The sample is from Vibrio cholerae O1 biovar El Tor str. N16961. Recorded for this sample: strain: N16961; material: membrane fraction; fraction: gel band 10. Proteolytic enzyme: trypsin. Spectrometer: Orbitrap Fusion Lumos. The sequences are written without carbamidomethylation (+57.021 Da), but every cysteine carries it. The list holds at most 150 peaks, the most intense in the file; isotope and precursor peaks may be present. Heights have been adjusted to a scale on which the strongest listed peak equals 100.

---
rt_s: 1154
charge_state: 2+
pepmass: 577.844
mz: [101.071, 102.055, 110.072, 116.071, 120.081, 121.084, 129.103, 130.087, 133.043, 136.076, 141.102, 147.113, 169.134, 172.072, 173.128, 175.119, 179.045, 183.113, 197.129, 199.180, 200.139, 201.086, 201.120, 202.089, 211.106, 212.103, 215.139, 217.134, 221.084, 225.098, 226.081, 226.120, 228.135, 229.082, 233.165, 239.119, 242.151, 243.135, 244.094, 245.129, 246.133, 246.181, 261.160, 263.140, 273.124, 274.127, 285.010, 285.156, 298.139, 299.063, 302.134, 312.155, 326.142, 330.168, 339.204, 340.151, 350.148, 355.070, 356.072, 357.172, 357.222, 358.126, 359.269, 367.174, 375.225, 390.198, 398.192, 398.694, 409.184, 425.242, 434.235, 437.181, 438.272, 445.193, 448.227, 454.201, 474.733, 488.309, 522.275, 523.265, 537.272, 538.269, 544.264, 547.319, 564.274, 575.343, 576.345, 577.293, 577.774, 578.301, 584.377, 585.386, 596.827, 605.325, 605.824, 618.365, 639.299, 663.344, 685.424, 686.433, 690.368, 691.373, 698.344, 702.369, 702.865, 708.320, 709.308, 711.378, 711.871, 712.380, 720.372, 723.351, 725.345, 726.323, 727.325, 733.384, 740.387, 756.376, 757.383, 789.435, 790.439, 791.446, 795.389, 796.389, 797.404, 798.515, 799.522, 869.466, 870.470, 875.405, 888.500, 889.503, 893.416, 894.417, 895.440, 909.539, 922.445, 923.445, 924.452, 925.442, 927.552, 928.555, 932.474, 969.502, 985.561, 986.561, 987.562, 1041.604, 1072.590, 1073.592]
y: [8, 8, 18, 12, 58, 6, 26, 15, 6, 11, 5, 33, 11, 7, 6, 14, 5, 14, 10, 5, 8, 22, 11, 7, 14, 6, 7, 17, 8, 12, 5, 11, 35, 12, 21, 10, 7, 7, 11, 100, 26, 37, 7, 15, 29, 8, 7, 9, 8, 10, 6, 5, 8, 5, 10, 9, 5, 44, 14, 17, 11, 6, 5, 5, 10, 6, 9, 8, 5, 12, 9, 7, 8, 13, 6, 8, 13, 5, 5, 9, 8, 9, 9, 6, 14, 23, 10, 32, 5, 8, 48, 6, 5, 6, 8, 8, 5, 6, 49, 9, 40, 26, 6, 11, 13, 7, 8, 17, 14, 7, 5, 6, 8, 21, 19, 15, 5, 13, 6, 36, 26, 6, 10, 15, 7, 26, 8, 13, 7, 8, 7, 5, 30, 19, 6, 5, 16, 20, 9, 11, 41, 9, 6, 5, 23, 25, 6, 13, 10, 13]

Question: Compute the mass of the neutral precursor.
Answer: 1153.673 Da, calculated as (m/z − 1.00728) × 2.

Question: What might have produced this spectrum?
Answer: LNELTPQLVK, very high

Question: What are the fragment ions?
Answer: y1 +K 147.11 | y2 +V 246.18 | y3 +L 359.27 | y5 +PQ 584.38 | y6 +T 685.42 | y7 +L 798.52 | y8 +E 927.55 | y9 +N 1041.60 | b2 +LN 228.14 | y1-H2O 129.10 | y1-NH3 130.09 | y8-H2O 909.54 | b2-NH3 211.11 | b3-NH3 340.15 | a2 200.14 | internal PQL 339.20 | internal PQLV 438.27 | Q immonium 101.07 | E immonium 102.06 | y5 iso1 585.39 | y6 iso1 686.43 | y7 iso1 799.52 | y8 iso1 928.56

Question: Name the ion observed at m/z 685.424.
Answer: The peak at m/z 685.424 is assigned to y6, which represents the last 6 residues (TPQLVK), charge 1+.

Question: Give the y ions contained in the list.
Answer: y1, y2, y3, y5, y6, y7, y8 and y9.

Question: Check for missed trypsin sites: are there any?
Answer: Zero missed sites.

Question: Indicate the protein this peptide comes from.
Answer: DUF445 domain-containing protein (VC_A0997, Q9KKV3), residues 199 to 208.